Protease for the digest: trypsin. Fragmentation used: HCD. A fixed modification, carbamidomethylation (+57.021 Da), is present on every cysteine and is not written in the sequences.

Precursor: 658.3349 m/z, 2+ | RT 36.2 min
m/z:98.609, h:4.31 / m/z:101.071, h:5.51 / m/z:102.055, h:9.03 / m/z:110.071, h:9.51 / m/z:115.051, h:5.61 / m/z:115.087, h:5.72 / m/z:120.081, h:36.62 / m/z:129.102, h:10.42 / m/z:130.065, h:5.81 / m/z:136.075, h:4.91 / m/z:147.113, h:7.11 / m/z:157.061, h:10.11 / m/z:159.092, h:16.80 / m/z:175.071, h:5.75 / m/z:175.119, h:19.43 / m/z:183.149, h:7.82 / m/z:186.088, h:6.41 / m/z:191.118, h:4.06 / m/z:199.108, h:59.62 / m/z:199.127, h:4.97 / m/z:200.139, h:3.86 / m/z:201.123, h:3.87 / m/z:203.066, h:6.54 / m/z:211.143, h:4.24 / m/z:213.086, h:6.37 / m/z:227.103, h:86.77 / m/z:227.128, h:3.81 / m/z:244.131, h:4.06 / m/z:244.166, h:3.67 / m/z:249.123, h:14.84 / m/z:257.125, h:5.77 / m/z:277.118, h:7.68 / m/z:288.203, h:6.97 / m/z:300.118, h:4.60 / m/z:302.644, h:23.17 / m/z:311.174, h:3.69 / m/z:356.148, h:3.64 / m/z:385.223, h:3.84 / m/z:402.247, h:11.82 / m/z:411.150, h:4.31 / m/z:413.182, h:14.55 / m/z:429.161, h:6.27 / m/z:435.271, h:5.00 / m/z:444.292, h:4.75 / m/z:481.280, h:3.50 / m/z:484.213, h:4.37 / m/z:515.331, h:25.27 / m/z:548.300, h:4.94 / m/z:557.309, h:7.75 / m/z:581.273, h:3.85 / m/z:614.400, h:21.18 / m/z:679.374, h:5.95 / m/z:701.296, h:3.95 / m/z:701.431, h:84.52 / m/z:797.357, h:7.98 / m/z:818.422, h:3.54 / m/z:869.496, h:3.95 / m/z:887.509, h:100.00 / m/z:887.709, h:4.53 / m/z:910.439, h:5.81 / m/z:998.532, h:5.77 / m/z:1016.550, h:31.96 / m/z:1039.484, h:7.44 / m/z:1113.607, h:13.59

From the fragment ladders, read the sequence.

At charge 2+, a precursor m/z of 658.3349 gives a neutral mass of 1314.655 Da.

Start at 19.018 (water plus a proton) and follow the y series from the C-terminus:
y1 175.119: +156.101 = R
y2 288.203: +113.084 = L/I
y3 402.247: +114.044 = N
y4 515.331: +113.084 = L/I
y5 614.400: +99.069 = V
y6 701.431: +87.031 = S
y7 887.509: +186.078 = W
y8 1016.550: +129.041 = E
y9 1113.607: +97.057 = P
Beyond the last y ion, up to the whole peptide (MH+): 202.06 = a mass that would fit D + S

b series | from N-terminus | start H+ (1.007):
b2 203.066: +202.059 = a mass that would fit A + M, or D + S
b3 300.118: +97.052 = P
b4 429.161: +129.043 = E

Together the steps give (202.059 Da)PEWSVLNLR, with each open stretch written as its mass. Leu and Ile weigh the same, so both are written L.

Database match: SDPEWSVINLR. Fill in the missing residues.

202.059: SD, 202.059 by calculation
The peptide's calculated mass is 1314.657 Da.

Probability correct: 99%
Peak annotations:
175.119 y1
288.203 y2
402.247 y3
515.331 y4
614.400 y5
701.431 y6
887.509 y7
1016.550 y8
1113.607 y9
557.309 y9^2
203.066 b2
300.118 b3
429.161 b4
385.223 y3-NH3
869.496 y7-H2O
548.300 y9-H2O^2
411.150 b4-H2O
175.071 a2
199.108 int. PE-CO
213.086 int. DP
227.103 int. PE
413.182 int. PEW
102.055 Imm-E
159.092 Imm-W